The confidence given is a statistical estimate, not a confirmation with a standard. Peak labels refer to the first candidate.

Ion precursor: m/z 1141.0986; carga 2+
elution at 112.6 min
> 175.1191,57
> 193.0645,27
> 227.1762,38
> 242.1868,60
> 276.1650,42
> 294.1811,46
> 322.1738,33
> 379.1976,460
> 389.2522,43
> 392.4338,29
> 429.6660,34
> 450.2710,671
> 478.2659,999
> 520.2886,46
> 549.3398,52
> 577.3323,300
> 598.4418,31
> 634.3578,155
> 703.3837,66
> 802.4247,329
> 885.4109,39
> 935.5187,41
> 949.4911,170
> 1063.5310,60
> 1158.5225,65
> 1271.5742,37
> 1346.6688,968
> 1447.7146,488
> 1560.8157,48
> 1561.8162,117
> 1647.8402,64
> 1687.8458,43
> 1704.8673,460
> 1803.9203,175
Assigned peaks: 175.1191 = y1; 276.1650 = y2; 389.2522 = y3; 520.2886 = y4; 802.4247 = y7; 949.4911 = y8; 1063.5310 = y9; 1346.6688 = y11; 1447.7146 = y12; 1560.8157 = y13; 1647.8402 = y14; 1704.8673 = y15; 1803.9203 = y16; 322.1738 = b3; 379.1976 = b4; 478.2659 = b5; 577.3323 = b6; 634.3578 = b7; 935.5187 = b10; 1687.8458 = y15-NH3; 703.3837 = b8-H2O; 294.1811 = a3; 450.2710 = a5; 549.3398 = a6
Peptide: [Gln->pyro-Glu]-QPIGVVGSITPWNFPNAMITR (0.90)
Modified residues: cyclisation to pyroglutamate on the N-terminus
Elemental formula: C105H161N27O28S
Theoretical neutral mass: 2280.1725 Da
Error: +4.4 ppm
Share of listed intensity explained: 92%
Protein match: Succinate semialdehyde dehydrogenase (Pden_2257, A1B4A5)
Residues: 154-174
Order not fixed by the main ion series: Q1-I3, P11-W12, P15-A17

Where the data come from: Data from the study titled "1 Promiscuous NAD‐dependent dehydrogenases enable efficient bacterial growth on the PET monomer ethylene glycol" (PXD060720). The material is from Paracoccus denitrificans SD1. Experimental condition: material: cells. The sample was digested using trypsin. Spectra were recorded on Orbitrap Exploris 480 using HCD fragmentation.